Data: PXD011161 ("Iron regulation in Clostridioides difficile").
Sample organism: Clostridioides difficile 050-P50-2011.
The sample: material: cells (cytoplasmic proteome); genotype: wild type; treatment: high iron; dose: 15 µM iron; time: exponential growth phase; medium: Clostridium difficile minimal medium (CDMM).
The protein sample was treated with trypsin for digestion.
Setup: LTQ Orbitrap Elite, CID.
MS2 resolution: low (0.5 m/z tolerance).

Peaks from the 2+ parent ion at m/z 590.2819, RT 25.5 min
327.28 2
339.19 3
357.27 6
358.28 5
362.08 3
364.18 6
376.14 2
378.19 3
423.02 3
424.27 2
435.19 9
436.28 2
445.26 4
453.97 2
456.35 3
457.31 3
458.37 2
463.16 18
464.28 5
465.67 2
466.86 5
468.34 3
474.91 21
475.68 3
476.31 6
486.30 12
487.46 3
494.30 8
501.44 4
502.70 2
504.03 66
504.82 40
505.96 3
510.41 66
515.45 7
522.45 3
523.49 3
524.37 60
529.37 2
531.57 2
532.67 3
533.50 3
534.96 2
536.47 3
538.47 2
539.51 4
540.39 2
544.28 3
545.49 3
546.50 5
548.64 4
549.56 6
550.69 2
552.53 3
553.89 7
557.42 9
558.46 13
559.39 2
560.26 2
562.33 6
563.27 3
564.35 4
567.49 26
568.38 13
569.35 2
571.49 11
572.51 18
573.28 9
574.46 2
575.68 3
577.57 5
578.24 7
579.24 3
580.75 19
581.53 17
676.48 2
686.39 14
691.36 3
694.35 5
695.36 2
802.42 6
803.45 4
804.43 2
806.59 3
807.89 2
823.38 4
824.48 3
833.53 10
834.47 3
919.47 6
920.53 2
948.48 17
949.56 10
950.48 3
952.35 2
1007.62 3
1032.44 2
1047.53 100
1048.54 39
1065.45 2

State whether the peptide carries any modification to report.
Affirmative: oxidation on M7.

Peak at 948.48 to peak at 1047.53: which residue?
The interval measures 99.05 and matches valine (V), residue mass 99.07.

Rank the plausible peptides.
KVEEVTM(ox)DVN [99%]

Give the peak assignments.
y4 (494.30), y6 (694.35), y7 (823.38), y8 (952.35), b3 (357.27), b4 (486.30), b6 (686.39), b7 (833.53), b8 (948.48), b8²⁺ (474.91), b9 (1047.53), b9²⁺ (524.37), y5-NH3 (578.24), b4-H2O (468.34), a5 (557.42), b4 M+1 (487.46), y5-NH3 M+1 (579.24), y6 M+1 (695.36), y7 M+1 (824.48), b7 M+1 (834.47), b8 M+1 (949.56), b9 M+1 (1048.54)